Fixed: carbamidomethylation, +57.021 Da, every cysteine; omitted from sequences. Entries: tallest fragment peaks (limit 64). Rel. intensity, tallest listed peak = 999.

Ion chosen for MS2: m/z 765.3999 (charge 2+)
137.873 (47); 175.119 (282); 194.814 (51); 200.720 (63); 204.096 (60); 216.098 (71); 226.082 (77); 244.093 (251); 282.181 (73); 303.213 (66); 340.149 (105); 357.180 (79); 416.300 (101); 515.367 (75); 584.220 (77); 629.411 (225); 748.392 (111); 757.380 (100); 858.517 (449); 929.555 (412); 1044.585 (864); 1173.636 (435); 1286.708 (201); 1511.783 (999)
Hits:
1. QDLEDATQNVIKR - 0.99
PTMs: none
Molecular formula: C63H108N20O24
Monoisotopic mass: 1528.7845 Da
Mass error: +0.5 ppm
Intensity explained: 72%
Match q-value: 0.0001
Source protein: Probable prefoldin subunit 6 (LOC113505957, A0A7E5WVT9)
Location: 67-79
Measured neutral mass: 1528.785 Da
Peak identities:
175.119: y1+
216.098: a2+
226.082: b2-H2O+
244.093: b2+
303.213: y2+
340.149: b3-NH3+
357.180: b3+
416.300: y3+
515.367: y4+
584.220: b5-NH3+
629.411: y5+
858.517: y7+
929.555: y8+
1044.585: y9+
1173.636: y10+
1286.708: y11+

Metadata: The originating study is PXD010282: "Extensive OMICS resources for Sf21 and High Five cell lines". Species listed for the study: Spodoptera frugiperda and Trichoplusia ni. Recorded for this sample: strain: High Five; material: cells; extract: tryptic peptides, high pH reversed-phase prefractionated; method: MaxQuant Andromeda peak list, HCD FTMS. For digestion, trypsin was used. Fragment m/z values are singly charged equivalents where a charge could be assigned, and as recorded otherwise.